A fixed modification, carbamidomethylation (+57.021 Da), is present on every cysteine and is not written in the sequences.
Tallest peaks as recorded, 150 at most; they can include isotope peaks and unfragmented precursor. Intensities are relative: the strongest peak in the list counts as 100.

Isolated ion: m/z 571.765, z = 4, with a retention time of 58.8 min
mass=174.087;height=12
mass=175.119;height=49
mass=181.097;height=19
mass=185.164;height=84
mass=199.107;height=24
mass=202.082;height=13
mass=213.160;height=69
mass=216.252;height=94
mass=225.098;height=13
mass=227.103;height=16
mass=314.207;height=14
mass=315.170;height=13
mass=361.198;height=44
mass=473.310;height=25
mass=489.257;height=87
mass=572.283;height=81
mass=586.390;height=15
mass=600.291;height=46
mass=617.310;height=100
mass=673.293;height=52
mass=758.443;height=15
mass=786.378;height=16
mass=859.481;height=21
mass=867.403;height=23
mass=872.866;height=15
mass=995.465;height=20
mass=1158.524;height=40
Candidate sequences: {"VLTPEGGDGYHYQSYQQWR": "99%"}
Chemical formula: C103H142N28O32; Calculated monoisotopic mass: 2283.0345 Da; Protein: Levansucrase (ftf, P11701); Organism: Streptococcus mutans; Residues whose order the peaks leave open: V1-L2, P4-E5, G6-H11, S14-Y15
Fragment annotation: y(1) = 175.119 | y(2) = 361.198 | y(3) = 489.257 | y(4) = 617.310 | y(6) = 867.403 | y(7) = 995.465 | y(8) = 1158.524 | y(14)^2 = 872.866 | b(2) = 213.160 | b(3) = 314.207 | y(4)-17 = 600.291 | a(2) = 185.164 | internal-TP-18 = 181.097 | internal-TP = 199.107 | internal-PE = 227.103

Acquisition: Sample source (organism): Streptococcus mutans serotype C. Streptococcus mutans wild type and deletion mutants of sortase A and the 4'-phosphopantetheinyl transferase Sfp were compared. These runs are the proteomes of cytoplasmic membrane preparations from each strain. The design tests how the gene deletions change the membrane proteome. Sample conditions: material: cytoplasmic membrane; medium: Terleckyj defined medium; genotype: sfp deletion. Cleaved with trypsin. The spectra were recorded on Q Exactive HF.